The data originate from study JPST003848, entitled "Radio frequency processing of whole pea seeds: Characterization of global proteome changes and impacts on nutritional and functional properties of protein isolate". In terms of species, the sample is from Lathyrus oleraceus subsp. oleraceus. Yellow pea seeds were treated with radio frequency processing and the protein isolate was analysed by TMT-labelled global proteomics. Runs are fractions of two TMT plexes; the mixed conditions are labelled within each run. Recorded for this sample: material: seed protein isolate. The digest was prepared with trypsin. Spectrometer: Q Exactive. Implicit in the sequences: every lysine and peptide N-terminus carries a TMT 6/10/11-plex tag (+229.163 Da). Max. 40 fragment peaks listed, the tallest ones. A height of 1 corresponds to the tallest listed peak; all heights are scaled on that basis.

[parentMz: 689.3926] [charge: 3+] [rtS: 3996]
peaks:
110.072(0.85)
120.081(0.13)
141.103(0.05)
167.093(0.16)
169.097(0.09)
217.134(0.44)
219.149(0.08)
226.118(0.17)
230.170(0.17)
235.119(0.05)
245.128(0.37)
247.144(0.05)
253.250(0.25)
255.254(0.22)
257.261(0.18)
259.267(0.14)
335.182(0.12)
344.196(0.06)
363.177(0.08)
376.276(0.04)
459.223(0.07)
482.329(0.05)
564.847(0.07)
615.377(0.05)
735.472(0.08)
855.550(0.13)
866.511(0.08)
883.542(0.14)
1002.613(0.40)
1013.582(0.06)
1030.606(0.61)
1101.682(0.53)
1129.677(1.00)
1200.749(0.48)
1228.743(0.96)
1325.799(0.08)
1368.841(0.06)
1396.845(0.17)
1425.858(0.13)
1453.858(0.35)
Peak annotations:
ion	m/z
b6	883.542
b7 +F	1030.606
b8 +V	1129.677
b9 +V	1228.743
b10 +P	1325.799
b11 +A	1396.845
b12 +G	1453.858
y4-NH3	459.223
b2-NH3	482.329
b5-NH3	735.472
b6-NH3	866.511
b7-NH3	1013.582
a6	855.550
a7	1002.613
a8	1101.682
a9	1200.749
a11	1368.841
a12	1425.858
int. PA-CO	141.103
int. PA	169.097
int. PF-CO	217.134
int. FV-CO	219.149
int. PAG	226.118
int. HP	235.119
int. PF	245.128
int. FV	247.144
int. PFV	344.196
int. PAGH	363.177
immonium H	110.072
immonium F	120.081
intact tag	230.170
Match: LRPGVMFVVPAGHPFVN
Confidence: 0.75